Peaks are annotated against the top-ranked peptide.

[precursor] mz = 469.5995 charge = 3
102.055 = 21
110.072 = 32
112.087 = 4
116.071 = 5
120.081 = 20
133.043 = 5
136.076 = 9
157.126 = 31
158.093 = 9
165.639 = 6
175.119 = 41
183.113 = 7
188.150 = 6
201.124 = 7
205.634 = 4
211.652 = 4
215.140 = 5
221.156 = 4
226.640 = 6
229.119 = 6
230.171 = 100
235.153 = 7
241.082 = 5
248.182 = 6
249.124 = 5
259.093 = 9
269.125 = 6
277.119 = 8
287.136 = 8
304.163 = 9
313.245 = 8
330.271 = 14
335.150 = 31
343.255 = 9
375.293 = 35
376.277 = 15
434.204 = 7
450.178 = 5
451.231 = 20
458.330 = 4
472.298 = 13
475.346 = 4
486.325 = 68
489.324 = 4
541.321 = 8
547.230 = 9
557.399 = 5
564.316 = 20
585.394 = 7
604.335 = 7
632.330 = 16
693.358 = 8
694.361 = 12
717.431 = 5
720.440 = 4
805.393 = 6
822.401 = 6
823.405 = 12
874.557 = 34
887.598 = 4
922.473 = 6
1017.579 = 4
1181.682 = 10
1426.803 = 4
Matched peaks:
102.055  Imm-E
112.087  Imm-R-NH3
120.081  Imm-F
158.093  y1-NH3
175.119  y1
230.171  cleaved tag
235.153  b2-NH3(2+)
287.136  y2-NH3
304.163  y2
330.271  a1
434.204  y3-NH3
451.231  y3
458.330  a2
486.325  b2
557.399  a3
564.316  y4
585.394  b3
693.358  y5
822.401  y6
Putative peptide: K[TMT6plex]QVEELFER
ID confidence: 0.98
Alternative assignments: -
Molecular formula: C60[13C]4H104N15[15N]O19
Precursor mass error: -0.1 ppm
Backbone bonds with an ion: 7 of 8
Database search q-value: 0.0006
Species: Homo sapiens
Measured neutral mass: 1405.777 Da

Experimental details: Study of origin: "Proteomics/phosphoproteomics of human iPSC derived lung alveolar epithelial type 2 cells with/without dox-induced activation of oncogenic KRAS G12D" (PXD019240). Sample source (organism): Homo sapiens. Recorded for this sample: strain: iPSC line with NKX2-1 GFP and SFTPC tdTomato reporters; material: iPSC-derived alveolar epithelial type 2 cells; genotype: doxycycline-inducible KRAS G12D in AAVS1; extract: whole proteome; tmt mix: doxycycline vs vehicle. The sample was digested using trypsin. The data come from Q Exactive HF-X. Multiply charged fragments may be listed at their singly charged m/z, since the data were charge-deconvoluted.